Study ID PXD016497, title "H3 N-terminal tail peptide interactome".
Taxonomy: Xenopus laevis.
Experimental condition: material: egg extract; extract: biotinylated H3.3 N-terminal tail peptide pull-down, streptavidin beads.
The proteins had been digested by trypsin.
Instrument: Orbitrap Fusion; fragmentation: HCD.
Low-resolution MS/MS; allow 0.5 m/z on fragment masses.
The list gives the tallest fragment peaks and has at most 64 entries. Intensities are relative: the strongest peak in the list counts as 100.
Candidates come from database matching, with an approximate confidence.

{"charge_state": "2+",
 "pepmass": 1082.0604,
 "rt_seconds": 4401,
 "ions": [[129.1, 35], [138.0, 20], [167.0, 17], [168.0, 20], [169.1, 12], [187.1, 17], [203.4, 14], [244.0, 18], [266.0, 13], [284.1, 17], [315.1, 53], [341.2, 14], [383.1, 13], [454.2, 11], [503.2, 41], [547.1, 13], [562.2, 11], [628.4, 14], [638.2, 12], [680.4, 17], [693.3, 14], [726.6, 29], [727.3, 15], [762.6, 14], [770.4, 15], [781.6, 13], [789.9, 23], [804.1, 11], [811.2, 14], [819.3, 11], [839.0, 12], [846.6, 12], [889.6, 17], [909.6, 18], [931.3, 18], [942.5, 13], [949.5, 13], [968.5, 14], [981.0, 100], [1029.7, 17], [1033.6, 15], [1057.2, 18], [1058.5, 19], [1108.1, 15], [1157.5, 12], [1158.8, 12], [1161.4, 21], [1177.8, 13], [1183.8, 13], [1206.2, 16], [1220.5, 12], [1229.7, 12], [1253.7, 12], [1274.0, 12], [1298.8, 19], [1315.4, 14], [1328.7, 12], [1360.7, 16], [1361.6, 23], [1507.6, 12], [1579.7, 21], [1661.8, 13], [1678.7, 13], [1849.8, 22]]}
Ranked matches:
1) TTPSVVAFSSEGERLVGMPAK	0.99
PTMs: none | Calculated monoisotopic mass: 2162.1042 Da | Precursor error: +1.0 ppm
Matched peaks:
129.1	y1-H2O
315.1	y3
503.2	y5
628.4	a7 or y12-H2O^2
638.2	b7-H2O
789.9	y15^2
981.0	y19^2
1360.7	y13
1507.6	y14